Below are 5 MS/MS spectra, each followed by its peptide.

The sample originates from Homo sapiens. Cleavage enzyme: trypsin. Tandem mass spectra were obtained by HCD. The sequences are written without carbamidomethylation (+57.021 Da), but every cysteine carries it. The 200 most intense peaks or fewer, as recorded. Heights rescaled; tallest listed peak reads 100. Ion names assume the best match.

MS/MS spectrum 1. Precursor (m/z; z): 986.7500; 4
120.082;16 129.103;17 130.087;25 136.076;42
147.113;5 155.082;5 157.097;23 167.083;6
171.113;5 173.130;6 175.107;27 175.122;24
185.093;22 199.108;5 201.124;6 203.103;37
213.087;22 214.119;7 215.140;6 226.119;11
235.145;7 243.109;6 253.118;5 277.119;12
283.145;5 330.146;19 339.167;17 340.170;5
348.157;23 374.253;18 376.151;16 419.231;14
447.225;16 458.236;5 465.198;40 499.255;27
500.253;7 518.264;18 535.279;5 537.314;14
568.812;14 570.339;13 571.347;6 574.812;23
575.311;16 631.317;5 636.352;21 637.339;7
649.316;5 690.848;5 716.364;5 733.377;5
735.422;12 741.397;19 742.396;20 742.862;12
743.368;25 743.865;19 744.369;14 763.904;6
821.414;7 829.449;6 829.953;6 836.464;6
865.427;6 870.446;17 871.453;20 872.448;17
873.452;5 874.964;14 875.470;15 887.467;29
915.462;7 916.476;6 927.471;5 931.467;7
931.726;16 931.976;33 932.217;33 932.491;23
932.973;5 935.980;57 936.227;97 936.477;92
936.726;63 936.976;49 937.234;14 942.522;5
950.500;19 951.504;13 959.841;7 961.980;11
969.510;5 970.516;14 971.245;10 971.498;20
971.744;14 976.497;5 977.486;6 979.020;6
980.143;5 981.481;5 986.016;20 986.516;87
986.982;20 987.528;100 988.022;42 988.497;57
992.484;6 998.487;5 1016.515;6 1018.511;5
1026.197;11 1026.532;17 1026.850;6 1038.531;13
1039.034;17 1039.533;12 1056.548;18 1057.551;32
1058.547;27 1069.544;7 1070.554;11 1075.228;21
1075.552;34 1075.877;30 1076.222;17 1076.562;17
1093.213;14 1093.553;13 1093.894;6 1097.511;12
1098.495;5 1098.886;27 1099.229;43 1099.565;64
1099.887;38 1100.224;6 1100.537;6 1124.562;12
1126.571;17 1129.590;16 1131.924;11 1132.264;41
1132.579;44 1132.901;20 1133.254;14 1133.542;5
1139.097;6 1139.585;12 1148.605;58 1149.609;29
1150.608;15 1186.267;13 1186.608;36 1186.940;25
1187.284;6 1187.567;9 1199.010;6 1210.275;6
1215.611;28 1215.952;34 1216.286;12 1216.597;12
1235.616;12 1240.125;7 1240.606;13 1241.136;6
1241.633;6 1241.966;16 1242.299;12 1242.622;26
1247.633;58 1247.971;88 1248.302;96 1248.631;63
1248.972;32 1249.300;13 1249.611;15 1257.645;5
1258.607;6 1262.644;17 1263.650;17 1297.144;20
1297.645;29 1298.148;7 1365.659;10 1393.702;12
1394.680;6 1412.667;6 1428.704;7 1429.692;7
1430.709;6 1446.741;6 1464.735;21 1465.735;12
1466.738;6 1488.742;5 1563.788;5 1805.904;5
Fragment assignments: 120.082 imm F, 136.076 imm Y, 175.107 a2, 175.122 y1, 185.093 b2-H2O, 203.103 b2, 330.146 int. PSY-H2O, 348.157 int. PSY, 374.253 y3, 419.231 int. VAFT, 447.225 int. PSYV, 465.198 int. FTDT, 518.264 int. PSYVA, 574.812 y10^2, 575.311 y10^2 iso1, 631.317 b6-H2O, 636.352 y5, 649.316 b6, 735.422 y6, 836.464 y7, 932.491 y8-H2O, 935.980 y34^4, 936.227 y34^4 iso1, 936.477 y34^4 iso2, 936.726 y34^4 iso3, 950.500 y8, 951.504 y8 iso1, 998.487 b28^3, 1026.197 y28^3, 1026.532 y28^3 iso1, 1038.531 y19^2, 1039.034 y19^2 iso1, 1039.533 y19^2 iso2, 1069.544 b20^2, 1075.228 y29^3, 1098.886 y30^3, 1099.229 y30^3 iso1, 1099.565 y30^3 iso2, 1124.562 y21^2, 1126.571 b21^2, 1131.924 y31^3, 1132.264 y31^3 iso1, 1148.605 y10, 1149.609 y10 iso1, 1150.608 y10 iso2, 1186.267 y32^3, 1186.608 y32^3 iso1, 1186.940 y32^3 iso2, 1187.284 y32^3 iso3, 1240.125 b23^2, 1247.633 y34^3, 1247.971 y34^3 iso1, 1248.302 y34^3 iso2, 1248.631 y34^3 iso3, 1262.644 y11, 1263.650 y11 iso1, 1393.702 y12, 1446.741 b27^2, 1464.735 y13, 1465.735 y13 iso1, 1466.738 y13 iso2, 1488.742 b28-NH3^2, 1563.788 y14, 1805.904 y16
Possible identities: {"TTPSYVAFTDTERLIGDAAKNQVAMNPTNTVFDAKR via the M+1 peak": "90%"}
Protein's organism: Homo sapiens

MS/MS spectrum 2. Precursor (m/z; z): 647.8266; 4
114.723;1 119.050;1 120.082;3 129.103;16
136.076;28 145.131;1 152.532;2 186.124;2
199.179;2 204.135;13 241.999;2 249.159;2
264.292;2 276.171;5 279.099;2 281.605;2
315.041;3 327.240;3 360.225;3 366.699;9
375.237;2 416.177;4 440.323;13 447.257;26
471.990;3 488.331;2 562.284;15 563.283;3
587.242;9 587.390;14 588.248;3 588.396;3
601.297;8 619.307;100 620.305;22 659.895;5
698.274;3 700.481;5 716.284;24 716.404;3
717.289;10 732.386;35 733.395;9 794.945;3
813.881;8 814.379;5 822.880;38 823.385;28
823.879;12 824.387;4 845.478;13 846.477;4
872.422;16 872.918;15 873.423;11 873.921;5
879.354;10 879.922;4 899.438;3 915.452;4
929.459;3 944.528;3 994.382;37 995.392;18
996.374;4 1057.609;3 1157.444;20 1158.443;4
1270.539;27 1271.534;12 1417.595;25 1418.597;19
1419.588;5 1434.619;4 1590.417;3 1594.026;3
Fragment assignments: 120.082 imm F, 129.103 y1-H2O, 136.076 imm Y, 186.124 y2-H2O, 204.135 y2, 276.171 int. FK, 279.099 int. YD, 327.240 int. KVV, 360.225 y4, 366.699 y8^2, 375.237 int. FKV, 440.323 int. KVVL, 447.257 y5, 562.284 y6, 563.283 y6 iso1, 587.242 b5, 588.248 b5 iso1, 601.297 y7-H2O, 619.307 y7, 620.305 y7 iso1, 659.895 y13^2, 698.274 b6-H2O, 716.284 b6, 717.289 b6 iso1, 732.386 y8, 733.395 y8 iso1, 813.881 b13-H2O^2, 814.379 b13-H2O^2 iso1, 822.880 b13^2, 823.385 b13^2 iso1, 823.879 b13^2 iso2, 824.387 b13^2 iso3, 845.478 y9, 846.477 y9 iso1, 872.422 b14^2, 872.918 b14^2 iso1, 873.423 b14^2 iso2, 873.921 b14^2 iso3, 879.354 b7, 994.382 b8, 995.392 b8 iso1, 1157.444 b9, 1158.443 b9 iso1, 1270.539 b10, 1271.534 b10 iso1, 1417.595 b11, 1418.597 b11 iso1
Possible identities: {"[Acetyl]-GTRDDEYDYLFKVVLIGDSGVGK": "99%"}

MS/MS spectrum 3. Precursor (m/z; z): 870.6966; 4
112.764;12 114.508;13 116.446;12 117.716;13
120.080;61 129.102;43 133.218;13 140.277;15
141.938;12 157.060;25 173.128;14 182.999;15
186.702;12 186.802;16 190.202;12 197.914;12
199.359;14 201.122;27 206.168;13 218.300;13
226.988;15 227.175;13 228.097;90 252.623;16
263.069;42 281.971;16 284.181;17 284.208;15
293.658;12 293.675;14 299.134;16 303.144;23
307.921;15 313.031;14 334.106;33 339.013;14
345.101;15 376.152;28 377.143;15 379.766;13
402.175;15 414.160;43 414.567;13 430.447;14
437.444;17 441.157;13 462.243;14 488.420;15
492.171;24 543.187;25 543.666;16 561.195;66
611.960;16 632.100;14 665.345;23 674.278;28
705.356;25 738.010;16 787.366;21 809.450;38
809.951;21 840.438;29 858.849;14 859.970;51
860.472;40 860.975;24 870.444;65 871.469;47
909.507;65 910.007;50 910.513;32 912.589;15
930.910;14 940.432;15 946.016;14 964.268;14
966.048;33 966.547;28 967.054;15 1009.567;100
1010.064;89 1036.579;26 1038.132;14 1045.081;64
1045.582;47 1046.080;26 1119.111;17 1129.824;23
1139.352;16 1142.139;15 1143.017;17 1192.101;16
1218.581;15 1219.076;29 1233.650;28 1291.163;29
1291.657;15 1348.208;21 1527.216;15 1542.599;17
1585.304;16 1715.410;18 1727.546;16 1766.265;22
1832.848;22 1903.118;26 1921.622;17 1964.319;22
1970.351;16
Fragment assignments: 120.080 imm F, 129.102 y1-H2O, 345.101 int. DDN, 377.143 int. DNF, 492.171 int. DDNF, 543.187 b5-H2O, 561.195 b5, 674.278 b6, 787.366 b7, 809.450 y14^2, 809.951 y14^2 iso1, 859.970 y15^2, 860.472 y15^2 iso1, 860.975 y15^2 iso2, 909.507 y16^2, 910.007 y16^2 iso1, 910.513 y16^2 iso2, 966.048 y17^2, 966.547 y17^2 iso1, 967.054 y17^2 iso2, 1009.567 y18^2, 1010.064 y18^2 iso1, 1036.579 y19-NH3^2, 1045.081 y19^2, 1045.582 y19^2 iso1, 1046.080 y19^2 iso2
Possible identities: {"[Carbamyl]-Q[Deamidated]AADMILLDDNFASIVTGVEEGRLIFDNLKK": "90%"}

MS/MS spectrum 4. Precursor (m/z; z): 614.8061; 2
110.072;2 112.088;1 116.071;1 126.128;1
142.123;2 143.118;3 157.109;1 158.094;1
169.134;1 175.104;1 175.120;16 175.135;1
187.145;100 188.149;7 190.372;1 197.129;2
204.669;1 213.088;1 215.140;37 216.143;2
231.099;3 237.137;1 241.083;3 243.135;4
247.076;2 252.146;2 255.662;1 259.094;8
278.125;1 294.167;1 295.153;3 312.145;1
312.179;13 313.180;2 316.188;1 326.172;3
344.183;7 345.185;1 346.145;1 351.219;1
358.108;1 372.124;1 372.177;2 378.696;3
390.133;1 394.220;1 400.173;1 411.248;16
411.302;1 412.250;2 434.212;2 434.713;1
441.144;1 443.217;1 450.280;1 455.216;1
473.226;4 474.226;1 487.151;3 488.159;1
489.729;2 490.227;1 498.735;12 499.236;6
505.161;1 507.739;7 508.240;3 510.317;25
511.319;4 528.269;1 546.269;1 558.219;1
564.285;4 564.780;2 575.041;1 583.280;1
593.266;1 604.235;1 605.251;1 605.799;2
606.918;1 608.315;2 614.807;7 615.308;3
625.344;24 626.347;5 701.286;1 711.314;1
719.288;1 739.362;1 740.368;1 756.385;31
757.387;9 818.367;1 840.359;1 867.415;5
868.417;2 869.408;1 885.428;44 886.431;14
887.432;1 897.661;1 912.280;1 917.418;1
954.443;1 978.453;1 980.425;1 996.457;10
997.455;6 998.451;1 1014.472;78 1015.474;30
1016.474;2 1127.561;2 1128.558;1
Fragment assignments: 110.072 imm H, 112.088 imm R-NH3, 157.109 y1-H2O, 158.094 y1-NH3, 175.120 y1, 187.145 a2, 188.149 a2 iso1, 197.129 b2-H2O, 215.140 b2, 216.143 b2 iso1, 231.099 int. EQ[Deamidated]-CO, 237.137 int. VH, 241.083 int. EQ[Deamidated]-H2O, 243.135 int. LE, 247.076 int. MD, 259.094 int. EQ[Deamidated], 294.167 y2-H2O, 295.153 y2-NH3, 312.179 y2, 313.180 y2 iso1, 316.188 a3, 326.172 b3-H2O, 344.183 b3, 345.185 b3 iso1, 346.145 int. MDV, 372.124 int. EQ[Deamidated]M-H2O, 372.177 int. LEQ[Deamidated], 378.696 y6^2, 390.133 int. EQ[Deamidated]M, 394.220 y3-NH3, 411.248 y3, 412.250 y3 iso1, 434.212 y7-H2O^2, 434.713 y7-H2O^2 iso1, 443.217 y7^2, 455.216 b4-H2O, 473.226 b4, 474.226 b4 iso1, 498.735 y8-H2O^2, 499.236 y8-H2O^2 iso1, 505.161 int. EQ[Deamidated]MD, 507.739 y8^2, 508.240 y8^2 iso1, 510.317 y4, 511.319 y4 iso1, 564.285 y9^2, 605.799 parent-H2O^2, 608.315 y5-NH3, 614.807 parent^2, 615.308 parent^2 iso1, 625.344 y5, 626.347 y5 iso1, 701.286 b6-H2O, 719.288 b6, 739.362 y6-NH3, 740.368 y6-NH3 iso1, 756.385 y6, 757.387 y6 iso1, 818.367 b7, 867.415 y7-H2O, 868.417 y7-H2O iso1, 885.428 y7, 886.431 y7 iso1, 887.432 y7 iso2, 996.457 y8-H2O, 997.455 y8-H2O iso1, 998.451 y8-H2O iso2, 1014.472 y8, 1015.474 y8 iso1, 1016.474 y8 iso2, 1127.561 y9, 1128.558 y9 iso1
Possible identities: {"TLEQ[Deamidated]MDVVHR": "99%"}
Protein's organism: Homo sapiens

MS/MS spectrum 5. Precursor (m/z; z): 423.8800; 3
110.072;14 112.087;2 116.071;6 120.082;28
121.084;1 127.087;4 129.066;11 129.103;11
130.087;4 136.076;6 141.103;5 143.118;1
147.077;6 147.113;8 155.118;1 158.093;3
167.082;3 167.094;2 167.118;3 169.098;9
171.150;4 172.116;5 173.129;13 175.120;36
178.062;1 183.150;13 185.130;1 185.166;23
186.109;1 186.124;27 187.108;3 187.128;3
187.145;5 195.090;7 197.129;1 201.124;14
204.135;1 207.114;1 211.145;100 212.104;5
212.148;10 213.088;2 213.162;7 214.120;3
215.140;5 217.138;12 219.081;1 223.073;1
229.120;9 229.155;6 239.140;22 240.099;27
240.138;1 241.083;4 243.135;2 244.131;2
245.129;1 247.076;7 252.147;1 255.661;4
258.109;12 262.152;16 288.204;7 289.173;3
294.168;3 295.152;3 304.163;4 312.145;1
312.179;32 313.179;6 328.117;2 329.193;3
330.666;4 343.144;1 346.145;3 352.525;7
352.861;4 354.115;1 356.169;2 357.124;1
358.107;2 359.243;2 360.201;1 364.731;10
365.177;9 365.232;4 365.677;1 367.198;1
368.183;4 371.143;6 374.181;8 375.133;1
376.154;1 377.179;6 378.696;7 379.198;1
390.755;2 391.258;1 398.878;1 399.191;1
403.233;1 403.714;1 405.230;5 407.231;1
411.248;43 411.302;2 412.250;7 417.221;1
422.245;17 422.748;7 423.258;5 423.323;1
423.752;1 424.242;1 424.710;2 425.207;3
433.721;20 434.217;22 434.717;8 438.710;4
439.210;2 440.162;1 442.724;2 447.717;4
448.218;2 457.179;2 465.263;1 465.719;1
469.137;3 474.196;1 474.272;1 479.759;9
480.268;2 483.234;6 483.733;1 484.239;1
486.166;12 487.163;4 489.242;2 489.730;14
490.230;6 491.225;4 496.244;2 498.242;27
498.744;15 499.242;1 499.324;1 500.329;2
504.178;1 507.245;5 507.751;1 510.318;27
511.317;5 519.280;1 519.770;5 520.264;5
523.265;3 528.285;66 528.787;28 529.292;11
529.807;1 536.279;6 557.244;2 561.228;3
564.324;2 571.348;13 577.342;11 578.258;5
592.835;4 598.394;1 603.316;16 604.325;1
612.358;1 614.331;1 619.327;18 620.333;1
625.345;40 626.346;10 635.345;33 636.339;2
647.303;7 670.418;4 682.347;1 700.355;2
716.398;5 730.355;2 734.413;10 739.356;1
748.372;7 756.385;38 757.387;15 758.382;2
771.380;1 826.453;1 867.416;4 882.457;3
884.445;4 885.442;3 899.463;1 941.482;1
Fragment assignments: 110.072 imm H, 112.087 imm R-NH3, 116.071 a1, 158.093 y1-NH3, 175.120 y1, 229.155 a2, 239.140 b2-H2O, 255.661 y4^2, 294.168 y2-H2O, 295.152 y2-NH3, 312.179 y2, 313.179 y5^2, 346.145 int. MDV, 368.183 b3-H2O, 375.133 int. QMD, 378.696 y6^2, 379.198 y6^2 iso1, 411.248 y3, 412.250 y3 iso1, 433.721 y7-H2O^2, 434.217 y7-NH3^2, 434.717 y7-NH3^2 iso1, 442.724 y7^2, 496.244 b4-H2O, 498.242 y8-H2O^2, 498.744 y8-H2O^2 iso1, 499.242 y8-H2O^2 iso2, 504.178 int. EQMD, 507.245 y8^2, 507.751 y8^2 iso1, 510.318 y4, 511.317 y4 iso1, 625.345 y5, 626.346 y5 iso1, 739.356 y6-NH3, 756.385 y6, 757.387 y6 iso1, 867.416 y7-NH3, 884.445 y7, 885.442 y7 iso1
Possible identities: {"[Acetyl]-TLEQMDVVHR": "90%"}
Protein's organism: Homo sapiens